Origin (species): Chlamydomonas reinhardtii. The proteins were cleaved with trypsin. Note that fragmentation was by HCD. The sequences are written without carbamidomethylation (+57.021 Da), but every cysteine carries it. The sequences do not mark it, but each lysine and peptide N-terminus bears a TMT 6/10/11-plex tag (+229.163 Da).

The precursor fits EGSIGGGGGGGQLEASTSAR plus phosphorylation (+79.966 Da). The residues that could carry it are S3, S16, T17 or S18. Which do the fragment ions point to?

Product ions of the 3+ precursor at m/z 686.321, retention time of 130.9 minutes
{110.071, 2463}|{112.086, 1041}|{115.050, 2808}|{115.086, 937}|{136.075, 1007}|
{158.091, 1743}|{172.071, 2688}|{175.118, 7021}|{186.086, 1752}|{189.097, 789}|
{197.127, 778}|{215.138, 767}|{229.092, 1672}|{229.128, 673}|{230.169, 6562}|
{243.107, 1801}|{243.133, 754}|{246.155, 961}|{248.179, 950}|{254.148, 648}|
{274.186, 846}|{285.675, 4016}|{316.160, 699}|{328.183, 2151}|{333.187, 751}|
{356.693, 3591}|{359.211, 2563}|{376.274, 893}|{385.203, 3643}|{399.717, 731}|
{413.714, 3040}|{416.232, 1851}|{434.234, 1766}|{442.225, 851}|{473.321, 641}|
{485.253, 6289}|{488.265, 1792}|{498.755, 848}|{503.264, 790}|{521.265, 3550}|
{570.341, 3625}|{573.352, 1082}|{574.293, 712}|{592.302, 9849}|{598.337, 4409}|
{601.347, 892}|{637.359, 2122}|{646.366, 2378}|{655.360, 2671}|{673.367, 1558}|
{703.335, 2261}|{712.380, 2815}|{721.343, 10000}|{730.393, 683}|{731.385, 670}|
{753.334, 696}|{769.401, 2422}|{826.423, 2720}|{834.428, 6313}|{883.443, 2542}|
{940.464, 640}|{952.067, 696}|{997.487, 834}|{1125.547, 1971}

It sits on S3: EGS[Phospho]IGGGGGGGQLEASTSAR. y6+ at 592.302, y7+ at 721.343 and y8+ at 834.428 will fit S3 but will not fit S16. Checked against y6+ at 592.302, y7+ at 721.343 and y8+ at 834.428: S3 fits, no fit for T17. Ion evidence (y6+ at 592.302, y7+ at 721.343 and y8+ at 834.428) fits S3, not S18.

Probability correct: 99%
Annotated peaks: 112.086: imm(R-NH3), 115.050: int GG, 158.091: y1-NH3+, 172.071: int GGG, 175.118: y1+, 186.086: int GQ, 215.138: int LE-CO, 229.092: int GGGG, 229.128: y2-NH3+, 230.169: tag ion, 243.107: int GGQ, 243.133: int LE, 246.155: y2+, 316.160: y3-NH3+, 333.187: y3+, 359.211: b1+, 416.232: b2+, 434.234: y4+, 442.225: int QLEA, 485.253: b3-H3PO4+, 521.265: y5+, 574.293: y6-H2O+, 592.302: y6+, 598.337: b4-H3PO4+, 655.360: b5-H3PO4+, 703.335: y7-H2O+, 712.380: b6-H3PO4+, 721.343: y7+, 753.334: b5+, 769.401: b7-H3PO4+, 826.423: b8-H3PO4+, 834.428: y8+, 883.443: b9-H3PO4+, 940.464: b10-H3PO4+, 997.487: b11-H3PO4+, 1125.547: b12-H3PO4+